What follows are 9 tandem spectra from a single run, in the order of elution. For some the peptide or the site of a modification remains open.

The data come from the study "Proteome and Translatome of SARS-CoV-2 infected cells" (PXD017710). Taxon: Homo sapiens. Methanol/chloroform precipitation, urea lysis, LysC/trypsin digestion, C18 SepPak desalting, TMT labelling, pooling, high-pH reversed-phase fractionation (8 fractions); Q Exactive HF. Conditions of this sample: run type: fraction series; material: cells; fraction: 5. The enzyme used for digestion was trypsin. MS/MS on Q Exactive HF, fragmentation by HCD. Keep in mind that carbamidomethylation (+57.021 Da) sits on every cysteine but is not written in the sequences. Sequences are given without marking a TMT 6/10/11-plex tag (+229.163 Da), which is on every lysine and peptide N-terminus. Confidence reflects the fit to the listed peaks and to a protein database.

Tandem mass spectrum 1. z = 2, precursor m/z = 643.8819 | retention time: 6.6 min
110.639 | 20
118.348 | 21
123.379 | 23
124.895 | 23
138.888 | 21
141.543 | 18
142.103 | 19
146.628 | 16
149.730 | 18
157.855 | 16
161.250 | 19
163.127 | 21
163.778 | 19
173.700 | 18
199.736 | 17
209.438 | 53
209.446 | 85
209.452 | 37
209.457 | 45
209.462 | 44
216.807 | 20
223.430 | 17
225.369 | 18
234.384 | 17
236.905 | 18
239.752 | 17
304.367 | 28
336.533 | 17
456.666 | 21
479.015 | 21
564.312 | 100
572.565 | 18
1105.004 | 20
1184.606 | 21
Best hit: unidentified
Measured neutral mass: 1285.749 Da

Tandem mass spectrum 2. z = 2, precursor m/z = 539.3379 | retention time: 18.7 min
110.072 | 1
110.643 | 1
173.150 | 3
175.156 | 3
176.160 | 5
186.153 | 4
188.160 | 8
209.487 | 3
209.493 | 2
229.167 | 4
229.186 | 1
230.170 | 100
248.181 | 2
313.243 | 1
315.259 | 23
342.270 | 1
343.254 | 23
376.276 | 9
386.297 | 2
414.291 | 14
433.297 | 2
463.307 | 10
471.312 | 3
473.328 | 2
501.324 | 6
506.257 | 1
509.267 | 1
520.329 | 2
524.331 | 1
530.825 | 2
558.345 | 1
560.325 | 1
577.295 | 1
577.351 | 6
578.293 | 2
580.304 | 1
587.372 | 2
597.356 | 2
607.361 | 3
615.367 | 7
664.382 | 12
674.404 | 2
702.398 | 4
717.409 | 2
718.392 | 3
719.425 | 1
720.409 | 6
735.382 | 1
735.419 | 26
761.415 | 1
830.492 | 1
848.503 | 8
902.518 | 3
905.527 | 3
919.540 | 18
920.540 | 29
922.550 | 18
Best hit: none found
Measured neutral mass: 1076.661 Da

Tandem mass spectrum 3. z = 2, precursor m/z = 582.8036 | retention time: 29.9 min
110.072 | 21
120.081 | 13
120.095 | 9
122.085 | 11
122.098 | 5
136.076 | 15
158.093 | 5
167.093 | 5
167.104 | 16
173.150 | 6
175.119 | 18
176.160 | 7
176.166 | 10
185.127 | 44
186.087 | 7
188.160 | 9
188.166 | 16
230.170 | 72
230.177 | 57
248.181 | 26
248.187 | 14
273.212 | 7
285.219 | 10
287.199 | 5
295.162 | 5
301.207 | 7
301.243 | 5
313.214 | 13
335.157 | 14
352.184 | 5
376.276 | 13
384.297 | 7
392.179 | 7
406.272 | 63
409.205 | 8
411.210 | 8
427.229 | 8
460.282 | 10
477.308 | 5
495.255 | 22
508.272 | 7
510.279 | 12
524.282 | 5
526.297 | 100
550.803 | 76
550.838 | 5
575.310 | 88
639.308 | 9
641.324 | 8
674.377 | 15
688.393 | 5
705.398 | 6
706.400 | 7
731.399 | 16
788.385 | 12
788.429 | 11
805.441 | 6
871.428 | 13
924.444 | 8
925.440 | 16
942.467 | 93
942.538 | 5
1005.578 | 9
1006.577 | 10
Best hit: no reliable match
Measured neutral mass: 1163.593 Da

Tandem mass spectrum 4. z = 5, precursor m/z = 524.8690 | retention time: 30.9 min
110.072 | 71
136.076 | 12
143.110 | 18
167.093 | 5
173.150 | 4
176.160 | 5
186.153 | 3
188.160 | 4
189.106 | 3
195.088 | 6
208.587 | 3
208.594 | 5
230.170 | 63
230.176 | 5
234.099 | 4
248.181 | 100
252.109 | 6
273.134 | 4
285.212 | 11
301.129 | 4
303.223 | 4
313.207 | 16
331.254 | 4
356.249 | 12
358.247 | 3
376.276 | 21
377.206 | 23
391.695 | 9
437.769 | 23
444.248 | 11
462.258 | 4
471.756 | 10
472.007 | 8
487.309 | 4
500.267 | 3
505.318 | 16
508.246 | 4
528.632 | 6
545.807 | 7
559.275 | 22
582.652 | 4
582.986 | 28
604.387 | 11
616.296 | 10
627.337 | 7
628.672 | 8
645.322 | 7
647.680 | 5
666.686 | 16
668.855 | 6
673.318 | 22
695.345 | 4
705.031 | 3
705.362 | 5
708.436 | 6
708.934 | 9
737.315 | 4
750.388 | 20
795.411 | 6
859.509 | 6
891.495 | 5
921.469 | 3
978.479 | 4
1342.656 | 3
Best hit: no reliable match
Measured neutral mass: 2619.309 Da

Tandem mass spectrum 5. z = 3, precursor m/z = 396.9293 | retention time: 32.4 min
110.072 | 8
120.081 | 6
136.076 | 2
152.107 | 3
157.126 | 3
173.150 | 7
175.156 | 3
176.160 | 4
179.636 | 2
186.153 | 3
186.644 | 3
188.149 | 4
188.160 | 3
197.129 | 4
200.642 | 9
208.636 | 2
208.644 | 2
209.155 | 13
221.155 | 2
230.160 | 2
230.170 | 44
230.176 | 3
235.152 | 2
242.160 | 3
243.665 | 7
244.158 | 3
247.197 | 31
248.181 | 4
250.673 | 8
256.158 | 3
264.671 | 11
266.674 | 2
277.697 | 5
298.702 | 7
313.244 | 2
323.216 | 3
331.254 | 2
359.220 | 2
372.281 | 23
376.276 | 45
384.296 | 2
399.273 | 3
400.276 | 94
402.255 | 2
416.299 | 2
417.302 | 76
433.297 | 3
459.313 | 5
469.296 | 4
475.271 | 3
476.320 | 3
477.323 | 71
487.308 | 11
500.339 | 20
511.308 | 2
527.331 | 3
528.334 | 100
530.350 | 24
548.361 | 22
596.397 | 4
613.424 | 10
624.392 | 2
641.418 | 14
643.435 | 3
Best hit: not identified
Measured neutral mass: 1187.766 Da

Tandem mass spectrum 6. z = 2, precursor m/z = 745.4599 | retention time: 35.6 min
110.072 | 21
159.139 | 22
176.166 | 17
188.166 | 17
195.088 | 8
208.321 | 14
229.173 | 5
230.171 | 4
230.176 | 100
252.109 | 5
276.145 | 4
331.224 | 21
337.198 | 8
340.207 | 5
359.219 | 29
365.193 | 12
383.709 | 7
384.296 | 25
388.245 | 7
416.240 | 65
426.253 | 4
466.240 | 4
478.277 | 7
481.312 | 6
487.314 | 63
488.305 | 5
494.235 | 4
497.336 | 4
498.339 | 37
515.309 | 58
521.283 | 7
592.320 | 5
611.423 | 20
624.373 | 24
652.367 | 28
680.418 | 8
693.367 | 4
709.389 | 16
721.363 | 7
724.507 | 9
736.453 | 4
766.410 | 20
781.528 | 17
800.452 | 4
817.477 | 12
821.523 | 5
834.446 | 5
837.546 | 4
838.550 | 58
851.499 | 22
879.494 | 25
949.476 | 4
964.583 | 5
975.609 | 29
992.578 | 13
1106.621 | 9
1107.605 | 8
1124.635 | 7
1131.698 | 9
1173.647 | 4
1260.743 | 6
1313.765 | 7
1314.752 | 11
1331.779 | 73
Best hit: no peptide assigned
Measured neutral mass: 1488.905 Da

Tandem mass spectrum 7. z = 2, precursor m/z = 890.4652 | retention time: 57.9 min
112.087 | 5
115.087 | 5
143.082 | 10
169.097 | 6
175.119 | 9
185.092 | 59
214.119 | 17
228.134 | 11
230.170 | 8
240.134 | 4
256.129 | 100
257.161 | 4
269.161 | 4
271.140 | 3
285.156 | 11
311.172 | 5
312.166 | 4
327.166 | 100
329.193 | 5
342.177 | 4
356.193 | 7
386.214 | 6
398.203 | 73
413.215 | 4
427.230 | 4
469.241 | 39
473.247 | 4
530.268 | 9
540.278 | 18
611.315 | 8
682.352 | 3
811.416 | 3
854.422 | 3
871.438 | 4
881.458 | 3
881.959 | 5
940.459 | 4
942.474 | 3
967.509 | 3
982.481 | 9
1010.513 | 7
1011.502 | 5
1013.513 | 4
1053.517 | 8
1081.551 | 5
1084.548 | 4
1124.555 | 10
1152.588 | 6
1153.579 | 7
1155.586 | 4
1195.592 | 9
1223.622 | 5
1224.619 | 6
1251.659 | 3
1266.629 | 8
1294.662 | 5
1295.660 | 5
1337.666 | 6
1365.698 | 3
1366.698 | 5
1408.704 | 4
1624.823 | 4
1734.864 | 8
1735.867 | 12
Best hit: unassigned
Measured neutral mass: 1778.916 Da

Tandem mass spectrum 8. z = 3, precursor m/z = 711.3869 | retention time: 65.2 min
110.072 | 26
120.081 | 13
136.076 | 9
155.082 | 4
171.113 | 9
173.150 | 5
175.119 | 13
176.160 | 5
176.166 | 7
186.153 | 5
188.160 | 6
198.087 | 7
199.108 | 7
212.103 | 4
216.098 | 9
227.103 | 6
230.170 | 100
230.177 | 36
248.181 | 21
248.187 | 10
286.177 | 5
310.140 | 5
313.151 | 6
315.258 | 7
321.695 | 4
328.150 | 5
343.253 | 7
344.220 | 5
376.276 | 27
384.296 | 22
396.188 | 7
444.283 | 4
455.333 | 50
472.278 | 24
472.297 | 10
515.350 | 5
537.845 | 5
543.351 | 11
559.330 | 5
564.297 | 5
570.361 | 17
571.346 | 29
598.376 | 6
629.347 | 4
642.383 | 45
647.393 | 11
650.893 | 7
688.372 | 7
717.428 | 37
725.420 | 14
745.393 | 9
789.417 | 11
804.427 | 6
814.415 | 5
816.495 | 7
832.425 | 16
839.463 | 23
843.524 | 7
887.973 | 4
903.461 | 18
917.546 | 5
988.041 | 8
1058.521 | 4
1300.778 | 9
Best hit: unknown
Measured neutral mass: 2131.139 Da

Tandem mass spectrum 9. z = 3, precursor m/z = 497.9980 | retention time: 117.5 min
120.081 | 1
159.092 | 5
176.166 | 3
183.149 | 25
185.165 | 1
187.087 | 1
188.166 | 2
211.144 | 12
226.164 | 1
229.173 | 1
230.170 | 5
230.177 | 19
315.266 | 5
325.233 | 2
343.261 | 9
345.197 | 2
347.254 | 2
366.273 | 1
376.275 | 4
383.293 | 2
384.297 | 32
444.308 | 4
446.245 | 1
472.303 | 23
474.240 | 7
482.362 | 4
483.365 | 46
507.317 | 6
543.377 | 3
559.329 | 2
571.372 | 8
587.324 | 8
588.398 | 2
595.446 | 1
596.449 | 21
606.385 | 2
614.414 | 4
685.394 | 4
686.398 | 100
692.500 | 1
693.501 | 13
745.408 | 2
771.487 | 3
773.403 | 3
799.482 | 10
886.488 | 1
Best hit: no peptide assigned
Measured neutral mass: 1490.972 Da